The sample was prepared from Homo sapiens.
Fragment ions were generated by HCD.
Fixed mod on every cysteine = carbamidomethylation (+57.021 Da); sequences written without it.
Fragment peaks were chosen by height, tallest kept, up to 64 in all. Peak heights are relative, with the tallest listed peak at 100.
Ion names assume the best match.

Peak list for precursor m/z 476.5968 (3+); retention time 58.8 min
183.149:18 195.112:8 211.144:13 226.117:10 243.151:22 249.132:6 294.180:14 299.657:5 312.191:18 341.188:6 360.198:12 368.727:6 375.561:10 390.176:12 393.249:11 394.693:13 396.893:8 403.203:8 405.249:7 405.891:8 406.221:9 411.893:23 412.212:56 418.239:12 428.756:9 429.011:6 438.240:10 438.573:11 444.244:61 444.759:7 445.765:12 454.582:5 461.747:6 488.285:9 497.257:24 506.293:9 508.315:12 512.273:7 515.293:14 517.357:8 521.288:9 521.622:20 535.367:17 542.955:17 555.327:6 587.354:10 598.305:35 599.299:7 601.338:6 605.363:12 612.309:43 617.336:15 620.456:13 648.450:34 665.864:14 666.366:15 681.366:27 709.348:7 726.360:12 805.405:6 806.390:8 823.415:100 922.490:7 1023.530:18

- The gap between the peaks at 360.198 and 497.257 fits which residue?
  Gap 137.059: histidine (H), residue mass 137.059.

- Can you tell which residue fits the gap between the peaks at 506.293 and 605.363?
  For a gap of 99.070, the match is valine (V), with residue mass 99.068.

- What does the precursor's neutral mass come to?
  A neutral mass of 1426.769 Da follows from (m/z − 1.00728) × 3.

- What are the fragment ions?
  [(183.149, "int(PL-CO)"), (195.112, "b_2"), (211.144, "int(PL)"), (226.117, "int(PQ)"), (249.132, "y_4²⁺"), (294.180, "int(PLT-H2O)"), (299.657, "y_5²⁺"), (312.191, "int(PLT)"), (360.198, "y_3"), (403.203, "y_7-H2O²⁺"), (405.249, "b_4"), (411.893, "y_11³⁺"), (412.212, "y_7²⁺"), (444.244, "y_12³⁺"), (461.747, "y_8²⁺"), (488.285, "b_5-H2O"), (497.257, "y_4"), (506.293, "b_5"), (508.315, "int(PPLTV)"), (512.273, "y_9²⁺"), (587.354, "b_6-H2O"), (598.305, "y_5"), (605.363, "b_6"), (617.336, "y_11²⁺"), (665.864, "y_12²⁺"), (666.366, "y_12²⁺ isotope"), (726.360, "y_6"), (805.405, "y_7-H2O"), (806.390, "y_7-NH3"), (823.415, "y_7"), (922.490, "y_8"), (1023.530, "y_9")]

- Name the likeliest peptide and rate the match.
  1. PPPLTVPQTHNAR	almost certain, 99%